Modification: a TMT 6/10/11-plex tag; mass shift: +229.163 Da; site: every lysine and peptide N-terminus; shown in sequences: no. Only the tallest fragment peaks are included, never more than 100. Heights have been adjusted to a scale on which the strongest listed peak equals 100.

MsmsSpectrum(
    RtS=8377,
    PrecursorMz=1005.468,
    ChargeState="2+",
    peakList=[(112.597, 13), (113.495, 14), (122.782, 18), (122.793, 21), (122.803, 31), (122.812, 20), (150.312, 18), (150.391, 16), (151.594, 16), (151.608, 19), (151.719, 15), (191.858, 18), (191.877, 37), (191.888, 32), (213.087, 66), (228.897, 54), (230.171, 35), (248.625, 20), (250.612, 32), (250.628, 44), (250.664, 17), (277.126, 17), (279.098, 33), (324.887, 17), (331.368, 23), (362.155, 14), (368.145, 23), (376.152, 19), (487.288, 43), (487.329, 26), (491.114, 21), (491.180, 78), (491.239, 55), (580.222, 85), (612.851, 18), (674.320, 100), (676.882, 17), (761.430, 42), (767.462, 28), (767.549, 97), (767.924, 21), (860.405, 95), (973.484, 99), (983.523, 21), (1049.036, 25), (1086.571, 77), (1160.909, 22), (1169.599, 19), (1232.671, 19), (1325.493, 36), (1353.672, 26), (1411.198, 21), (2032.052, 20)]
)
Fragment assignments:
230.171	tag ion
368.145	y3
376.152	PDY internal
491.180	PDYD internal
580.222	y5
674.320	b4
860.405	b5
973.484	b6
1086.571	b7
1169.599	b8-H2O
Likeliest peptide: EAEDWILTNEPDYDA, probability 80%
Precursor neutral mass: 2008.921 Da

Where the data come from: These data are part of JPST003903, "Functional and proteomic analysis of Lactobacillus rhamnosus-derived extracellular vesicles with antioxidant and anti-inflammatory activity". Sample species: Lacticaseibacillus rhamnosus. Vesicles lysed in 8 M urea, reduced with DTT, alkylated with iodoacetamide, trypsin digested, C18 desalted, TMT 6-plex labelled and pooled; nano-LC on PepMap C18 50 cm, 180 min gradient, Orbitrap Exploris 480. The sample: strain: BS-Pro-8 (KCTC 15876BP); material: bacterial vesicles (extracellular vesicles and cell-derived vesicles, pooled); method: TMT 6-plex, nano-LC C18, Orbitrap Exploris 480; tmt channels: extracellular vesicles and cell-derived vesicles. Proteins were cut into peptides with trypsin. The peptide ions were fragmented by HCD.